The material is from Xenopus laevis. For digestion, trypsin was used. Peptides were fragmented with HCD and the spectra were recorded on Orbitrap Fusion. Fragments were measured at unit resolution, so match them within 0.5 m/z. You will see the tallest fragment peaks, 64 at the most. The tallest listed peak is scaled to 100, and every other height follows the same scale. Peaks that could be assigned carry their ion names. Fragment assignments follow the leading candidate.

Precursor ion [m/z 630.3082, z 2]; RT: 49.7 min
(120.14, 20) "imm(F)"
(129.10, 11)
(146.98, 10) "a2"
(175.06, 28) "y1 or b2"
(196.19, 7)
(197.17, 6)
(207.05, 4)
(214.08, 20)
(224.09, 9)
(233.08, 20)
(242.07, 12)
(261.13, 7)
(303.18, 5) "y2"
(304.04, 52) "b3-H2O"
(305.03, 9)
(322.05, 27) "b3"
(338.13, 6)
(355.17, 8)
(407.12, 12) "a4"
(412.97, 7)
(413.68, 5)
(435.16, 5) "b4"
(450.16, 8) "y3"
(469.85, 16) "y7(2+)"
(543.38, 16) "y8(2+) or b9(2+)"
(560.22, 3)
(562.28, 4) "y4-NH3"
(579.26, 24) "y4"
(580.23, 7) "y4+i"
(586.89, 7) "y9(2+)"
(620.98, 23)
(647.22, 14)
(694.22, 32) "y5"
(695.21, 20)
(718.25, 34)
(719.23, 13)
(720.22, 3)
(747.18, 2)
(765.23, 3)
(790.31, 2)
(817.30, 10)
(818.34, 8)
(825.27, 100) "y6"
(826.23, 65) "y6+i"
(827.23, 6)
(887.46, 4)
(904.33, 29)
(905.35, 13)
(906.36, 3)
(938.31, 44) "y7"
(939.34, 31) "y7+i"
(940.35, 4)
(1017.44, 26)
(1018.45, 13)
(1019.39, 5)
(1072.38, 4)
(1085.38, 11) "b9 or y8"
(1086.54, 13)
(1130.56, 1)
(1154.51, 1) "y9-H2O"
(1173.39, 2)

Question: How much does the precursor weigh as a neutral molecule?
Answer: The neutral mass is 1258.602 Da, from (m/z − 1.00728) × 2.

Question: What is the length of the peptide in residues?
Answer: Its length is 10 residues.

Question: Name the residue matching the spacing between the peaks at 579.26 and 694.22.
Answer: Subtraction gives 114.96, which matches the residue mass of aspartate (D) (115.03).

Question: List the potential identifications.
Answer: SSFIMDEFKR
Estimated confidence: very strong, 99%

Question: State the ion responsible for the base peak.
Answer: The peak at m/z 825.27 comes from y6, that is, the last 6 residues (MDEFKR), charge 1+.

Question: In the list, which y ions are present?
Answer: y2, y3, y4, y5, y6, y7 and y9.

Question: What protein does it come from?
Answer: Elongation factor 1-gamma-A (eef1g-a, P26642), residues 285 to 294; number of other genes with the same peptide: 6.